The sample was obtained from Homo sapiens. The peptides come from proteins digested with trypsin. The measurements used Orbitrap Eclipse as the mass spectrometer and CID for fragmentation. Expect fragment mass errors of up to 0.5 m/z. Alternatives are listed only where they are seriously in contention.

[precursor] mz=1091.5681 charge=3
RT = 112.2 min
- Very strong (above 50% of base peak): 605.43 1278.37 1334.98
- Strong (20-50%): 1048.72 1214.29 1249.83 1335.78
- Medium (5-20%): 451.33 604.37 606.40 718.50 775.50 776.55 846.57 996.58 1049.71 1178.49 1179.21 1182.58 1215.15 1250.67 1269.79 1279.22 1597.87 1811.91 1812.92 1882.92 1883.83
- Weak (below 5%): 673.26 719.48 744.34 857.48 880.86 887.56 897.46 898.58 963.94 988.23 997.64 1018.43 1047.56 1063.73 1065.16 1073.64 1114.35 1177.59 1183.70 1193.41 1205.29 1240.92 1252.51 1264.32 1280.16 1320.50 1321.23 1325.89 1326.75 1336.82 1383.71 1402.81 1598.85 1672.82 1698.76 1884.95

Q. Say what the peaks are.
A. 451.33: y(1) | 605.43: y(3) | 718.50: y(4) | 775.50: y(5) | 846.57: y(6) | 1177.59: y(9) | 897.46: b(4) | 996.58: b(5) | 1182.58: b(6) | 1383.71: b(8) | 1597.87: b(10) | 1698.76: b(11) | 1811.91: b(12) | 1882.92: b(13) | 1048.72: b(15)^2 | 1214.29: b(18)^2 | 1249.83: b(19)^2 | 1278.37: b(20)^2 | 1334.98: b(21)^2 | 1205.29: b(18)-H2O^2 | 1402.81: b(23)-H2O^2 | 606.40: y(3) isotope | 719.48: y(4) isotope | 776.55: y(5) isotope | 997.64: b(5) isotope | 1183.70: b(6) isotope | 1598.85: b(10) isotope | 1812.92: b(12) isotope | 1883.83: b(13) isotope

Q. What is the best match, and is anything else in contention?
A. [TMTpro]-WQYDVWSNDVTLANVMEAAGLPGK[TMTpro]
Chance of being right: 0.99

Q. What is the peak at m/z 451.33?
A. The identity of the m/z 451.33 peak is y(1): the last residue (K), charge 1+.

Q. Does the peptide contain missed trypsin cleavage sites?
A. It has none.

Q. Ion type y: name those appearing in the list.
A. y1, y3, y4, y5, y6 and y9.

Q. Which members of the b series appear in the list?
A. b4, b5, b6, b8, b10, b11, b12, b13, b15, b18, b19, b20 and b21.